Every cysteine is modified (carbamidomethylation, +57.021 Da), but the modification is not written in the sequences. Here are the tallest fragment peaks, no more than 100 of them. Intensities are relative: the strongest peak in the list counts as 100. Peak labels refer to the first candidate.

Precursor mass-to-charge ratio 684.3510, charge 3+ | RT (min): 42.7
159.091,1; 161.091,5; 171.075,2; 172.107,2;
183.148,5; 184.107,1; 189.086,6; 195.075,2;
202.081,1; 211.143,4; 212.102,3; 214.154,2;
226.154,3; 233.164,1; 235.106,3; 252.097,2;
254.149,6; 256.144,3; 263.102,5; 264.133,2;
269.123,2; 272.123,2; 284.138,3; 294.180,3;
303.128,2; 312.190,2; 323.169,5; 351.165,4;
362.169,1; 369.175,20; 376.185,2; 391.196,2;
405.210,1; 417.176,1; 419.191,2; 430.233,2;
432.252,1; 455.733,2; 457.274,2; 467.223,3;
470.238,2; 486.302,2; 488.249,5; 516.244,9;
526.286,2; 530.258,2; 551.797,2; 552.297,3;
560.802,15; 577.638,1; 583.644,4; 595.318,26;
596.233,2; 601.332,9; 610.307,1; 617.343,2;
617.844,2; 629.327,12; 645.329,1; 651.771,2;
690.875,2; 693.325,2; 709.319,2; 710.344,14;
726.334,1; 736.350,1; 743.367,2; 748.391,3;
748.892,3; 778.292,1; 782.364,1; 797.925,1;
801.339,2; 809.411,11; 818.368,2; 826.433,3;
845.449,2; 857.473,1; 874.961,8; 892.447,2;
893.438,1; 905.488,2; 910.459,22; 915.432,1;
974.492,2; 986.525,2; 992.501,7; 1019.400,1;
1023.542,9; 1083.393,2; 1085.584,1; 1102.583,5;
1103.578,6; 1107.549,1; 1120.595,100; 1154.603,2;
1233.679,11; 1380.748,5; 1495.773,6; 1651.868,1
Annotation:
432.252 y3
595.318 y4
710.344 y5
809.411 y6
405.210 y6 2+
910.459 y7
455.733 y7 2+
1023.542 y8
1120.595 y9
560.802 y9 2+
1233.679 y10
617.343 y10 2+
1380.748 y11
690.875 y11 2+
1495.773 y12
748.391 y12 2+
797.925 y13 2+
1651.868 y14
826.433 y14 2+
874.961 y15 2+
583.644 y15 3+
189.086 b2
303.128 b3
818.368 b8
892.447 y7-H2O
893.438 y7-NH3
1102.583 y9-H2O
1103.578 y9-NH3
551.797 y9-H2O 2+
171.075 b2-H2O
801.339 b8-NH3
161.091 a2
183.148 internal-LP-CO
184.107 internal-NP-CO
202.081 internal-SN
211.143 internal-LP
212.102 internal-NP
235.106 internal-DF-CO
254.149 internal-PGV
263.102 internal-DF
269.123 internal-NPG
272.123 internal-GVD
294.180 internal-PLT-H2O
312.190 internal-PLT
362.169 internal-VDF
369.175 internal-PGVD
376.185 internal-DFL
419.191 internal-GVDF
516.244 internal-PGVDF
526.286 internal-PLTVD
629.327 internal-PGVDFL
617.844 y10 2+ M+1
748.892 y12 2+ M+1
Peptide candidates: {"TSNPGVDFLPLTVDYREK": "99%"}
Elemental formula: C92H143N23O30 | Theoretical neutral mass: 2050.0371 Da | Precursor error: -2.9 ppm | Protein's organism: Flavobacterium johnsoniae | Neutral mass: 2050.031 Da

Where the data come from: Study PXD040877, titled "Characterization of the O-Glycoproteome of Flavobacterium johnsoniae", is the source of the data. Material from Flavobacterium johnsoniae UW101 was analysed. Conditions of this sample: strain: UW101; extract: SDS-PAGE gel bands, trypsin digest. Enzymatic digestion was performed using trypsin. The mass spectrometer was Orbitrap Fusion Lumos.